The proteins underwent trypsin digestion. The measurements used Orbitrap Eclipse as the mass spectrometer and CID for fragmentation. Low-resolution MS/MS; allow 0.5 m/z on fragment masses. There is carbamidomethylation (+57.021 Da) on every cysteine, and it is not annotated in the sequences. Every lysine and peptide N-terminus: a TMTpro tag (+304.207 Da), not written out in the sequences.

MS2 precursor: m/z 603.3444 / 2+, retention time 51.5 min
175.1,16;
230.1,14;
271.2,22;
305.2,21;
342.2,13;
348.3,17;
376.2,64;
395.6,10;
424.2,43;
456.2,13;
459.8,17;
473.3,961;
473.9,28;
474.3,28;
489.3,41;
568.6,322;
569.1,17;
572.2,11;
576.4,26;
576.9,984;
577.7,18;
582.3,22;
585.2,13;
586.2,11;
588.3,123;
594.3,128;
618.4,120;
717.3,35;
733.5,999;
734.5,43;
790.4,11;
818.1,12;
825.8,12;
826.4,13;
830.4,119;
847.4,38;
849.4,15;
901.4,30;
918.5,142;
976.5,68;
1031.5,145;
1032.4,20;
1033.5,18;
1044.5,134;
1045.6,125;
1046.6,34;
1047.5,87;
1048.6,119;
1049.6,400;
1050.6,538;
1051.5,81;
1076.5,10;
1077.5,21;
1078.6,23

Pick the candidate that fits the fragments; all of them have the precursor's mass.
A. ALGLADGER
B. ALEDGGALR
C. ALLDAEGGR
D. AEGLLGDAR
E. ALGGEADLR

Choice B (ALEDGGALR). Matches among the b and y ions: 6 for A, 13 for B, 6 for C, 4 for D and 8 for E.

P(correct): 99%
Marked peaks:
m/z 175.1: y1
m/z 271.2: y2-NH3
m/z 348.3: a1
m/z 376.2: b1
m/z 473.3: y5
m/z 489.3: b2
m/z 588.3: y6
m/z 594.3: precursor-H2O++
m/z 618.4: b3
m/z 717.3: y7
m/z 733.5: b4
m/z 734.5: b4 M+1
m/z 790.4: b5
m/z 830.4: y8
m/z 847.4: b6
m/z 901.4: b7-NH3
m/z 918.5: b7
m/z 1031.5: b8
m/z 1032.4: b8 M+1